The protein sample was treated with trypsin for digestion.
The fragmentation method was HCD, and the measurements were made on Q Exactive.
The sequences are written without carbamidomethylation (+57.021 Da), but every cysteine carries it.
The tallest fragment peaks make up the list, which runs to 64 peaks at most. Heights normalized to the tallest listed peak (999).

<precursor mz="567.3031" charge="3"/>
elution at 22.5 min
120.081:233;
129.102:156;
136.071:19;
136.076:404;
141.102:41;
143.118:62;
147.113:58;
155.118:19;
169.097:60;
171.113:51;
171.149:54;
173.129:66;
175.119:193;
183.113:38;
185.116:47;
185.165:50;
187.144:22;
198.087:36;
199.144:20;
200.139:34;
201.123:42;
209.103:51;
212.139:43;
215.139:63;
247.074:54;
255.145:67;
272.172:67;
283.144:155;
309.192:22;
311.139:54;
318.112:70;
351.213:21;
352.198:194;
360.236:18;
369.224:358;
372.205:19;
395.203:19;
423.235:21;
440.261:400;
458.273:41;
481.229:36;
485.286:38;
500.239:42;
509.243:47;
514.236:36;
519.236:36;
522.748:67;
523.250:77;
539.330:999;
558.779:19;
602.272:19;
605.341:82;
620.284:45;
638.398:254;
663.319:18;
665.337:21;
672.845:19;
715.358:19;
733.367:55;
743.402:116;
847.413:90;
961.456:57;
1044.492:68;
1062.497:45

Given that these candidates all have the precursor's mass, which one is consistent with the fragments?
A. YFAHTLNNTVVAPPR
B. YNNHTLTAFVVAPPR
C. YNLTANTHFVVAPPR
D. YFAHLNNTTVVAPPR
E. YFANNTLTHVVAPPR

A

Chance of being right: 99%
Interpreted peaks:
m/z 175.119: y(1)
m/z 272.172: y(2)
m/z 369.224: y(3)
m/z 185.116: y(3)^2
m/z 440.261: y(4)
m/z 539.330: y(5)
m/z 638.398: y(6)
m/z 311.139: b(2)
m/z 519.236: b(4)
m/z 620.284: b(5)
m/z 733.367: b(6)
m/z 847.413: b(7)
m/z 961.456: b(8)
m/z 481.229: b(8)^2
m/z 1062.497: b(9)
m/z 255.145: y(2)-NH3
m/z 351.213: y(3)-H2O
m/z 352.198: y(3)-NH3
m/z 423.235: y(4)-NH3
m/z 602.272: b(5)-H2O
m/z 715.358: b(6)-H2O
m/z 1044.492: b(9)-H2O
m/z 522.748: b(9)-H2O^2
m/z 283.144: a(2)
m/z 141.102: int(AP-CO)
m/z 143.118: int(VA-CO)
m/z 169.097: int(AP)
m/z 171.113: int(VA)
m/z 171.149: int(VV-CO)
m/z 173.129: int(TV-CO)
m/z 183.113: int(TV-H2O)
m/z 187.144: int(TL-CO)
m/z 199.144: int(VV)
m/z 201.123: int(TV)
m/z 209.103: int(AH)
m/z 215.139: int(TL)
m/z 120.081: imm F
m/z 136.076: imm Y
m/z 523.250: b(9)-H2O^2 isotope